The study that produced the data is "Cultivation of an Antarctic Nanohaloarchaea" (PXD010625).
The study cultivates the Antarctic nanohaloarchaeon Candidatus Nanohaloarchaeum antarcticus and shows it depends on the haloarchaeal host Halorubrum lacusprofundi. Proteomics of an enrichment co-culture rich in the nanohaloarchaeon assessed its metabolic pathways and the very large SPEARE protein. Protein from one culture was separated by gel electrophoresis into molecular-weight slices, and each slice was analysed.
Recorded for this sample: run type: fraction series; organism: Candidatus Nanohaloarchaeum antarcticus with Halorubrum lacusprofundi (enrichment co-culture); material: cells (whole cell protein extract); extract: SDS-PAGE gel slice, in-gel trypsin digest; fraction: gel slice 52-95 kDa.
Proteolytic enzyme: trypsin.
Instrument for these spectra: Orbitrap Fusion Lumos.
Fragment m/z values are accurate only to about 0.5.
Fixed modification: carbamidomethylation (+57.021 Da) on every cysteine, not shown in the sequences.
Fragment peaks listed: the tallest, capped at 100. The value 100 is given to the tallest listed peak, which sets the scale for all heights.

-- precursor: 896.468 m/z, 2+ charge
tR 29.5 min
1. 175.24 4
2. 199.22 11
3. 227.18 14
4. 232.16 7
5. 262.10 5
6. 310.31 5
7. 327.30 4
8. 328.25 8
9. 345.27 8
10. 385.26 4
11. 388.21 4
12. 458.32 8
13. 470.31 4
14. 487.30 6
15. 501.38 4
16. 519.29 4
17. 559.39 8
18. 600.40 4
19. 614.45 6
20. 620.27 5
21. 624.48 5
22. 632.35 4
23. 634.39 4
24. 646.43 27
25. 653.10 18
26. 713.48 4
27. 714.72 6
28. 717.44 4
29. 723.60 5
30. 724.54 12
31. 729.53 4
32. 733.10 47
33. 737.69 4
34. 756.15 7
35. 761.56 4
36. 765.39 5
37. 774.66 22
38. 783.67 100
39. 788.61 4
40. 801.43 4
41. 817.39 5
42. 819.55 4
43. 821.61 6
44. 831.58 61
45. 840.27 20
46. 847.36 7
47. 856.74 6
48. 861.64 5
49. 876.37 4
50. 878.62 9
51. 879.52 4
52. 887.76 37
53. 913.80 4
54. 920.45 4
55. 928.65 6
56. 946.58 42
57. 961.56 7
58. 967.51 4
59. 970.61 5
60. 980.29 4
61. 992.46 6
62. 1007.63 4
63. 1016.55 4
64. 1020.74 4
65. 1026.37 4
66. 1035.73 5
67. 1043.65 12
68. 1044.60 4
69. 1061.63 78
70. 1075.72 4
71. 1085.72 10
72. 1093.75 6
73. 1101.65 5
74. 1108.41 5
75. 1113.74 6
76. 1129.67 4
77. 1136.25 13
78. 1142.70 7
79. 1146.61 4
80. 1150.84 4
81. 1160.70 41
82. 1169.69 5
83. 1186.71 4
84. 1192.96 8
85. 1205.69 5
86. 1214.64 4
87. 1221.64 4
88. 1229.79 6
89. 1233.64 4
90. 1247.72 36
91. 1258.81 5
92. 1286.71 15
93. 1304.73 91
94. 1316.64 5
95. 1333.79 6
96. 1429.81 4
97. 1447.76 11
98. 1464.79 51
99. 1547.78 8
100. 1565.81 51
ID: LLTCGSVDDGKSTLLGR
Confidence in the match: very high, 99%
Chemical formula: C74H130N22O27S; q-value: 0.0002; Order taken from the database: G10-K11
Identified fragments: y1 = 175.24, y2 = 232.16, y3 = 345.27, y4 = 458.32, y5 = 559.39, y6 = 646.43, y8 = 831.58, y9 = 946.58, y10 = 1061.63, y11 = 1160.70, y12 = 1247.72, y12²⁺ = 624.48, y13 = 1304.73, y13²⁺ = 653.10, y14 = 1464.79, y14²⁺ = 733.10, y15 = 1565.81, y15²⁺ = 783.67, y16²⁺ = 840.27, b2 = 227.18, b3 = 328.25, b6 = 632.35, b9 = 961.56, b11 = 1146.61, b12 = 1233.64, b14 = 1447.76, y3-H2O = 327.30, y9-H2O = 928.65, y10-H2O = 1043.65, y11-H2O = 1142.70, y12-H2O = 1229.79, y13-H2O = 1286.71, y15-H2O = 1547.78, b3-H2O = 310.31, b4-H2O = 470.31, b6-H2O = 614.45, b7-H2O = 713.48, b13-H2O = 1316.64, b14-H2O = 1429.81, a2 = 199.22, y7 or y15-H2O²⁺ = 774.66, prec-H2O²⁺ = 887.76